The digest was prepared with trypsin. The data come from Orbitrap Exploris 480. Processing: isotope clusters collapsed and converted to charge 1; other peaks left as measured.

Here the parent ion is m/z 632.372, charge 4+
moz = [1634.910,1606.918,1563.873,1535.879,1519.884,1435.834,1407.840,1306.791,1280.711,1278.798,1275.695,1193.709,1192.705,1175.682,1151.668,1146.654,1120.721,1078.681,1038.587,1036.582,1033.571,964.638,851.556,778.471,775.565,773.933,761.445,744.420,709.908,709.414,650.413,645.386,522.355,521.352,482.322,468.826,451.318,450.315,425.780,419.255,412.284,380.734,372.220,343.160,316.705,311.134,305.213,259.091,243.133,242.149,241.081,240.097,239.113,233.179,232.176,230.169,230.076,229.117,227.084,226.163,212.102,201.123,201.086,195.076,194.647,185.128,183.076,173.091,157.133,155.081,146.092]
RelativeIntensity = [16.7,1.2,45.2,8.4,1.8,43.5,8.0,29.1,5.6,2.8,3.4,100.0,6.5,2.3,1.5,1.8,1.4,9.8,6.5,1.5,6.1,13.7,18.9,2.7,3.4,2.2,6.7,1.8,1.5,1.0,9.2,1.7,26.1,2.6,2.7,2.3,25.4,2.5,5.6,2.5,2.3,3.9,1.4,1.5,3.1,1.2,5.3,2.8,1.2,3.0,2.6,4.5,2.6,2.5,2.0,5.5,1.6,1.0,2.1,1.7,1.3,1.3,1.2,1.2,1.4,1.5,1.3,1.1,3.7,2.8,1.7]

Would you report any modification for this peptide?
Modified: yes (a TMTpro tag on the N-terminus, a TMTpro tag on K2 and a TMTpro tag on K14).

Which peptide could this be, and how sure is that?
[+304.2071]-NK[+304.2071]LNDLEEALQQAK[+304.2071] [99%]

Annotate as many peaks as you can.
451.32 is y1; 226.16 is y1^2+; 522.36 is y2; 650.41 is y3; 778.47 is y4; 419.26 is b1; 851.56 is b2; 964.64 is b3; 1078.68 is b4; 1193.71 is b5; 1306.79 is b6; 1435.83 is b7; 1038.59 is b13^2+; 761.45 is y4-NH3; 645.39 is b6-NH3^2+; 709.41 is b7-H2O^2+; 709.91 is b7-NH3^2+; 773.93 is b8-H2O^2+; 1278.80 is a6; 1407.84 is a7; 157.13 is int(AL-CO); 173.09 is int(EA-CO); 183.08 is int(EA-H2O); 185.13 is int(AL); 201.09 is int(EA); 201.12 is int(DL-CO); 229.12 is int(DL); 230.08 is int(ND); 241.08 is int(EE-H2O); 242.15 is int(LQ); 243.13 is int(LE); 259.09 is int(EE); 343.16 is int(LND); 305.21 is whole tag

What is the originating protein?
Keratin, type II cytoskeletal 2 epidermal (KRT2, P35908, Homo sapiens), residues 440 to 453.